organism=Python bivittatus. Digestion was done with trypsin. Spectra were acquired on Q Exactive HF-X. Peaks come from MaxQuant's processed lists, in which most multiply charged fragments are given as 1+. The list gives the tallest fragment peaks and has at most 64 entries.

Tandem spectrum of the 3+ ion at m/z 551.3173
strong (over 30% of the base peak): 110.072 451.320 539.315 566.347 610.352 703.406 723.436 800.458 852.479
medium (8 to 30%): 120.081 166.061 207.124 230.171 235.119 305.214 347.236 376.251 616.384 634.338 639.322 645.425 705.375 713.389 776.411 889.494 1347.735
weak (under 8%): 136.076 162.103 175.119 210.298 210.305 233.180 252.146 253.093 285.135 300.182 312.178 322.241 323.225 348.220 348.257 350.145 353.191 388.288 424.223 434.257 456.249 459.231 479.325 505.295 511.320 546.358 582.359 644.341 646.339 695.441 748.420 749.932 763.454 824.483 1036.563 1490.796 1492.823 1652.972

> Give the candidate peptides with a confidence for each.
[TMTpro]-AYAIEPHDK[TMTpro]
Est. probability: 0.99
Competing matches: none

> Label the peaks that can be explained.
  110.072 immonium H
  136.076 immonium Y
  207.124 internal PH-CO
  235.119 internal PH
  253.093 internal HD
  305.214 tag ion
  348.257 a_1
  350.145 internal PHD
  376.251 b_1
  451.320 y_1
  456.249 y_5-H2O++
  511.320 a_2
  539.315 b_2
  566.347 y_2
  582.359 a_3
  610.352 b_3
  695.441 a_4
  703.406 y_3
  723.436 b_4
  800.458 y_4
  824.483 a_5
  852.479 b_5

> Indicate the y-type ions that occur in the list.
y1, y2, y3 and y4.

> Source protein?
Troponin I, cardiac muscle (TNNI3, A0A9F2WJI2), residues 61 to 69.

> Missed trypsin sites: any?
None were missed.

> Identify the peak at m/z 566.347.
Ion: y_2. m/z: 566.347. Corresponds to the last 2 residues (DK), charge 1+.